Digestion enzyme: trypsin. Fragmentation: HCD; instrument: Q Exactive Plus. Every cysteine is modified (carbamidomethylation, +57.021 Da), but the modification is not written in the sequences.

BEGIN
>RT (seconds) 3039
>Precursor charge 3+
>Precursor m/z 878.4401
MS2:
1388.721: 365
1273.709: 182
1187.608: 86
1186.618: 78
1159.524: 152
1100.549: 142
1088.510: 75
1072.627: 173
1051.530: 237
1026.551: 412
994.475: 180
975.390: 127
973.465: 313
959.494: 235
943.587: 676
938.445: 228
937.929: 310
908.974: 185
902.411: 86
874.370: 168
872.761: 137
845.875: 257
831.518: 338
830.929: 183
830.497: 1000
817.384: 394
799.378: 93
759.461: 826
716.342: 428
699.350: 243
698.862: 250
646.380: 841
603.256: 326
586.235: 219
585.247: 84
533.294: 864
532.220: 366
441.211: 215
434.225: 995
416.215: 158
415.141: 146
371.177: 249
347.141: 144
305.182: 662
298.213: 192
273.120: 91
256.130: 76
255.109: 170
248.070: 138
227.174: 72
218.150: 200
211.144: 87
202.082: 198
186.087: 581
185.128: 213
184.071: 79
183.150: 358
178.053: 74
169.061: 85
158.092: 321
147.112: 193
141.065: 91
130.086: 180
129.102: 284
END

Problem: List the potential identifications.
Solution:
1. NASCVALTGVNSADSNELALLVESAK, 99%

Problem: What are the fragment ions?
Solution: 147.11 = y1 | 218.15 = y2 | 305.18 = y3 | 434.23 = y4 | 533.29 = y5 | 646.38 = y6 | 759.46 = y7 | 830.50 = y8 | 943.59 = y9 | 1072.63 = y10 | 1273.71 = y12 | 1388.72 = y13 | 830.93 = y16(2+) | 908.97 = y18(2+) | 959.49 = y19(2+) | 186.09 = b2 | 273.12 = b3 | 532.22 = b5 | 603.26 = b6 | 716.34 = b7 | 817.38 = b8 | 973.47 = b10 | 129.10 = y1-H2O | 130.09 = y1-NH3 | 416.22 = y4-H2O | 169.06 = b2-NH3 | 255.11 = b3-H2O | 415.14 = b4-H2O | 585.25 = b6-H2O | 586.24 = b6-NH3 | 799.38 = b8-H2O | 158.09 = a2 | 872.76 = parent-NH3(3+) | 184.07 = internal-NS-H2O | 185.13 = internal-AL | 202.08 = internal-NS | 227.17 = internal-LL | 248.07 = internal-SC | 298.21 = internal-LAL | 347.14 = internal-SCV

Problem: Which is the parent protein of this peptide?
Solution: Large ribosomal subunit protein eL8 (rpl7a, Q54ZD1), residues 217 to 242.